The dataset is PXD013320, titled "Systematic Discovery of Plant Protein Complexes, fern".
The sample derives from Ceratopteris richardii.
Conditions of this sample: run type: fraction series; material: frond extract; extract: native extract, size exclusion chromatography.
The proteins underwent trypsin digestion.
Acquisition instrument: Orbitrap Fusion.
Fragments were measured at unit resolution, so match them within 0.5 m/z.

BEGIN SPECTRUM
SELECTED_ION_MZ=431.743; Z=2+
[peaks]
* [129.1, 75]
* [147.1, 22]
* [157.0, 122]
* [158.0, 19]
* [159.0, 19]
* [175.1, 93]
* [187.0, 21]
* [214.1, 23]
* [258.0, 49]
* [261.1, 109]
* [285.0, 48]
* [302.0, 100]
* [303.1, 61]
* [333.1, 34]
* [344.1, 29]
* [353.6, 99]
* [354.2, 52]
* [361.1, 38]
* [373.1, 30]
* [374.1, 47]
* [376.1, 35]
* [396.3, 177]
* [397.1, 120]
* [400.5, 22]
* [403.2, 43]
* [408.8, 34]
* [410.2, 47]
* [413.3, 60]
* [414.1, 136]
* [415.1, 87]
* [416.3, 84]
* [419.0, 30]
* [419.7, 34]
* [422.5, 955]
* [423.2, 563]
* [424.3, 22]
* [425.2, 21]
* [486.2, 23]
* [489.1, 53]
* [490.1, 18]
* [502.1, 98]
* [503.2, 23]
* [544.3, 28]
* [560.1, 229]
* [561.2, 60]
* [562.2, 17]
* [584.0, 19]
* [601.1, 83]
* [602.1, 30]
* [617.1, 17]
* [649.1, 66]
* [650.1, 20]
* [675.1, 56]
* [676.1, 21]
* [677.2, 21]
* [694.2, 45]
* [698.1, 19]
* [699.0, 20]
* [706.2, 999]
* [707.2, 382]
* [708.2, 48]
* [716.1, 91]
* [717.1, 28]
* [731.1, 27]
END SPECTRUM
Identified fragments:
147.1 y1 +K
374.1 y4 +AGV
502.1 y5 +Q
649.1 y6 +F
706.2 y7 +G
353.6 y7^2
157.0 b2 +GV
214.1 b3 +G
361.1 b4 +F
489.1 b5 +Q
560.1 b6 +A
617.1 b7 +G
716.1 b8 +V
285.0 y3-H2O
422.5 p-H2O^2
490.1 b5 isotope
503.2 y5 isotope
561.2 b6 isotope
650.1 y6 isotope
707.2 y7 isotope
717.1 b8 isotope
Candidates:
1) GVGFQAGVK: 0.99
PTMs: none; Formula: C39H63N11O11; Theoretical neutral mass: 861.4709 Da; Share of listed intensity explained: 56%; Bond coverage: 7 of 8; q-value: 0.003; Neutral mass: 861.471 Da; Termini: one end was not made by the enzyme